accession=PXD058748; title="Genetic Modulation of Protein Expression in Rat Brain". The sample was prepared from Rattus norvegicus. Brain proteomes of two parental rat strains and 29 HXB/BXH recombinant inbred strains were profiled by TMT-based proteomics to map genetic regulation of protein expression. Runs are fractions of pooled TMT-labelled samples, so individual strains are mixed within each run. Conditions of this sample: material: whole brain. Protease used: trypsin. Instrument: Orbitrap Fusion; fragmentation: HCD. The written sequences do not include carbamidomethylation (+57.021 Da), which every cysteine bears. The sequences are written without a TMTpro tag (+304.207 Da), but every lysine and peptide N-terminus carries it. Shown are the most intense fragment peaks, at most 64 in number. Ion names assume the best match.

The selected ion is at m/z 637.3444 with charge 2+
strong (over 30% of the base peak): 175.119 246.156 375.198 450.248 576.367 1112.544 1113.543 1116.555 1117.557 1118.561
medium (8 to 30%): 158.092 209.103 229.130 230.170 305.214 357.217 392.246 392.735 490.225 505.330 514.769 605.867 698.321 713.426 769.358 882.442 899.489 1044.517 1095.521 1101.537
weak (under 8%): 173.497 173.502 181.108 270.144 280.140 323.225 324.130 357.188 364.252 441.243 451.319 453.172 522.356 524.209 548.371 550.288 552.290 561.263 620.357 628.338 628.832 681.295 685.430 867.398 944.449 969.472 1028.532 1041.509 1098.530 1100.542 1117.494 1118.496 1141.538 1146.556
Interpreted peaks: 175.119 (y(1) +R), 246.156 (y(2) +A), 375.198 (y(3) +E), 490.225 (y(4) +D), 561.263 (y(5) +A), 698.321 (y(6) +H), 769.358 (y(7) +A), 882.442 (y(8) +L), 392.246 (b(1) +S), 505.330 (b(2) +L), 576.367 (b(3) +A), 713.426 (b(4) +H), 357.217 (b(4)^2), 392.735 (b(5)^2 +A), 899.489 (b(6) +D), 450.248 (b(6)^2), 1028.532 (b(7) +E), 514.769 (b(7)^2), 550.288 (b(8)^2 +A), 158.092 (y(1)-17), 229.130 (y(2)-17), 357.188 (y(3)-18), 681.295 (y(6)-17), 441.243 (b(6)-18^2), 364.252 (a(1)), 548.371 (a(3)), 685.430 (a(4)), 628.338 (prec-18^2), 628.832 (prec-17^2), 181.108 (internal-AH-28), 209.103 (internal-AH), 280.140 (internal-AHA), 324.130 (internal-HAD), 453.172 (internal-HADE), 305.214 (intact tag)
What it could be:
1) SLAHADEAR | confident
Formula: C47[13C]7H89N15[15N]2O18; Theoretical neutral mass: 1272.6747 Da; Precursor error: -0.4 ppm; Matched intensity: 57%; Observed mass: 1272.674 Da